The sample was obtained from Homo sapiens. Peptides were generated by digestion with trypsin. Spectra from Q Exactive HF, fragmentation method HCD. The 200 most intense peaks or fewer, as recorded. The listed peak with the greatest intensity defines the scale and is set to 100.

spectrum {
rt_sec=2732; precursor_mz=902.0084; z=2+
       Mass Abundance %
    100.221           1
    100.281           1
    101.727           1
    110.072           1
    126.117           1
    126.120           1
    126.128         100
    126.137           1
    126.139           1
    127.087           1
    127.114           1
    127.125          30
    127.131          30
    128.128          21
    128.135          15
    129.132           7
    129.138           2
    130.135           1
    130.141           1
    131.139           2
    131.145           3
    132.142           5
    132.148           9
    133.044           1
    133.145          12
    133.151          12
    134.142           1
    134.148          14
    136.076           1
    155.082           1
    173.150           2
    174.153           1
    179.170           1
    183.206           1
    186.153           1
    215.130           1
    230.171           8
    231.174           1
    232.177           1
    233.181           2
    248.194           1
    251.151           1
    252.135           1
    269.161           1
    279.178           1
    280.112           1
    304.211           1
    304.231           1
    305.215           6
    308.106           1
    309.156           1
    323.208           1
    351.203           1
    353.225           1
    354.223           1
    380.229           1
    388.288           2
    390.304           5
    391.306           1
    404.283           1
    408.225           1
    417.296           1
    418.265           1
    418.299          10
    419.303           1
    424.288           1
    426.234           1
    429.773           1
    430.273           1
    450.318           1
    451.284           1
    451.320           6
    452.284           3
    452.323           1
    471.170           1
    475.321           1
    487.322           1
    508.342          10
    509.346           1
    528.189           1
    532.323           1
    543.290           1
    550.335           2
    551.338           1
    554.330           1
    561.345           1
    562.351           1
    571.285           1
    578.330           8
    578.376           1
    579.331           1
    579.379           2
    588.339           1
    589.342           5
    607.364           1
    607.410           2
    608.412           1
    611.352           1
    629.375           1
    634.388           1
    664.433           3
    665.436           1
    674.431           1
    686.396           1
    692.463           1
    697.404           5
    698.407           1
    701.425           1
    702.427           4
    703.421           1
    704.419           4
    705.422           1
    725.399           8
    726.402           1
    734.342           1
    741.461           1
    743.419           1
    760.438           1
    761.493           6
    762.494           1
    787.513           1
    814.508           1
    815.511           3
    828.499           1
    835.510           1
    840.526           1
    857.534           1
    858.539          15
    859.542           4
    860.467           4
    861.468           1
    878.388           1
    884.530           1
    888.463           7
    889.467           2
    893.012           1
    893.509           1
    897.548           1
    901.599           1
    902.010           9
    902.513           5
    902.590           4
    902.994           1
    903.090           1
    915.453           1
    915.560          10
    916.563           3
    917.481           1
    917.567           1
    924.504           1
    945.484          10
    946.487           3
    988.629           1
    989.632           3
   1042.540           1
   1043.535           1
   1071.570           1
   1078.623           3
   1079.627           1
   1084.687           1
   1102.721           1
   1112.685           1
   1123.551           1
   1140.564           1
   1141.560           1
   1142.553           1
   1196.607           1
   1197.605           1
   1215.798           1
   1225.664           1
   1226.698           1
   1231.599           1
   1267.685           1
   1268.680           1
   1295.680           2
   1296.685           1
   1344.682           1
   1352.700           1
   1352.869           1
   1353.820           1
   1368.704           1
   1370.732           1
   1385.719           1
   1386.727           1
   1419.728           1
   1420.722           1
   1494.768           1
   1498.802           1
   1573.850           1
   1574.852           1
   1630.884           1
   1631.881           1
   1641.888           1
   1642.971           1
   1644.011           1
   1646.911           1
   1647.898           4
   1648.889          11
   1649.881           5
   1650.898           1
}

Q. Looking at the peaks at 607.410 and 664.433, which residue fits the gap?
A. The interval measures 57.023 and matches glycine (G), residue mass 57.021.

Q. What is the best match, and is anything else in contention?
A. [TMTpro]-LC[Carbamidomethyl]FYGPPGVGK[TMTpro]
Conf.: very high, 99%

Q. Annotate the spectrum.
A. [(126.117, "tag reporter"), (126.120, "tag reporter"), (126.128, "tag reporter"), (126.137, "tag reporter"), (127.087, "int GP-28"), (127.125, "tag reporter"), (127.131, "tag reporter"), (128.128, "tag reporter"), (128.135, "tag reporter"), (129.132, "tag reporter"), (129.138, "tag reporter"), (130.135, "tag reporter"), (130.141, "tag reporter"), (131.139, "tag reporter"), (131.145, "tag reporter"), (132.142, "tag reporter"), (132.148, "tag reporter"), (133.044, "imm. C(cam)"), (133.145, "tag reporter"), (133.151, "tag reporter"), (134.142, "tag reporter"), (134.148, "tag reporter"), (136.076, "imm. Y"), (155.082, "int GP"), (252.135, "int GPP"), (280.112, "int C[Carbamidomethyl]F-28"), (305.215, "cleaved tag"), (308.106, "int C[Carbamidomethyl]F"), (309.156, "int GPPG"), (351.203, "int PPGV"), (390.304, "a1"), (391.306, "a1 iso1"), (408.225, "int PPGVG"), (418.299, "b1"), (419.303, "b1 iso1"), (429.773, "y6(2+)"), (430.273, "y6(2+) iso1"), (451.320, "y1"), (452.323, "y1 iso1"), (471.170, "int C[Carbamidomethyl]FY"), (508.342, "y2"), (509.346, "y2 iso1"), (528.189, "int C[Carbamidomethyl]FYG"), (550.335, "a2"), (551.338, "a2 iso1"), (578.330, "b2"), (579.331, "b2 iso1"), (607.410, "y3"), (608.412, "y3 iso1"), (664.433, "y4"), (665.436, "y4 iso1"), (697.404, "a3"), (698.407, "a3 iso1"), (725.399, "b3"), (726.402, "b3 iso1"), (858.539, "y6"), (859.542, "y6 iso1"), (860.467, "a4"), (861.468, "a4 iso1"), (888.463, "b4"), (889.467, "b4 iso1"), (893.012, "precursor-18(2+)"), (893.509, "precursor-18(2+) iso1"), (902.010, "precursor(2+)"), (902.513, "precursor(2+) iso1"), (915.560, "y7"), (916.563, "y7 iso1"), (917.567, "y7 iso2"), (945.484, "b5"), (946.487, "b5 iso1"), (1042.540, "b6"), (1043.535, "b6 iso1"), (1078.623, "y8"), (1079.627, "y8 iso1"), (1196.607, "b8"), (1197.605, "b8 iso1"), (1267.685, "a9"), (1268.680, "a9 iso1"), (1295.680, "b9"), (1296.685, "b9 iso1"), (1352.700, "b10"), (1368.704, "y10-17"), (1385.719, "y10"), (1386.727, "y10 iso1")]

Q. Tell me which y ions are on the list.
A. y1, y2, y3, y4, y6, y7, y8 and y10.

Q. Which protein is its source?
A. Lon protease homolog, mitochondrial (LONP1, P36776), residues 519 to 529.

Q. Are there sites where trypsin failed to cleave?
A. None present.

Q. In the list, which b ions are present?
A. b1, b2, b3, b4, b5, b6, b8, b9 and b10.